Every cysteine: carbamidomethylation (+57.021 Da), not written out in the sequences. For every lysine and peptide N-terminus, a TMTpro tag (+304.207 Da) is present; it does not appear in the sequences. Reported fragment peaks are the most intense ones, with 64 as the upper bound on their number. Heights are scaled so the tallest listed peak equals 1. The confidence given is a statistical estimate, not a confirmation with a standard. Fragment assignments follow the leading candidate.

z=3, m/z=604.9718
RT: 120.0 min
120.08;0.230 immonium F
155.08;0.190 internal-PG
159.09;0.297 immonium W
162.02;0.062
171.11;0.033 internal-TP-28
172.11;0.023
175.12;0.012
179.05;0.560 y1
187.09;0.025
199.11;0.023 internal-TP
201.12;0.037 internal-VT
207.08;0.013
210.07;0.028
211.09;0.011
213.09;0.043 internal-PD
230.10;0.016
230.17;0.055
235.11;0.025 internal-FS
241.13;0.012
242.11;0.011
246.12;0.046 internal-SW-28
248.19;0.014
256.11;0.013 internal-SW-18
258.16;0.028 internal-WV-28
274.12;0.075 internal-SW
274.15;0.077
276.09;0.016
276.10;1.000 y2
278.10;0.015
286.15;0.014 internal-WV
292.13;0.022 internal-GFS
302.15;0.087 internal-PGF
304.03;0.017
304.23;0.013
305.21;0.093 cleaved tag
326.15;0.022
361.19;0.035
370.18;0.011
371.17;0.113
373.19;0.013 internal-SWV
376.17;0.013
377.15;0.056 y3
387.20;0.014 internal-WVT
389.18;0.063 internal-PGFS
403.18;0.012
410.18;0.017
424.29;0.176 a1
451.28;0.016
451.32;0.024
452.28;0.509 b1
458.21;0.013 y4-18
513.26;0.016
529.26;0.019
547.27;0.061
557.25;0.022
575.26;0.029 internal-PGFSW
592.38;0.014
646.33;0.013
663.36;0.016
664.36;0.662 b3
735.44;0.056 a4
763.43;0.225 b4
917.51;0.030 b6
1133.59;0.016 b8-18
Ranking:
* FPDVPGFSWVTPC (99%)
Formula: C80[13C]7H122N16[15N]2O22S; Precursor mass error: +3.2 ppm; Share of listed intensity explained: 85%; Bond coverage: 7 of 12; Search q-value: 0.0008; Protein match: Arginase-1 (Arg1, P07824); Protein positions: 156-168; Measured neutral mass: 1811.894 Da; Cleavage: one end was not made by the enzyme

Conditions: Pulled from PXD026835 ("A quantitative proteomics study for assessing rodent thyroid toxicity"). Origin (species): Rattus norvegicus. The sample: strain: Wistar (RjHan:WI), male; material: liver; fraction: 1. Proteolysis: trypsin. The instrument in this experiment was Q Exactive HF; ions were fragmented by HCD.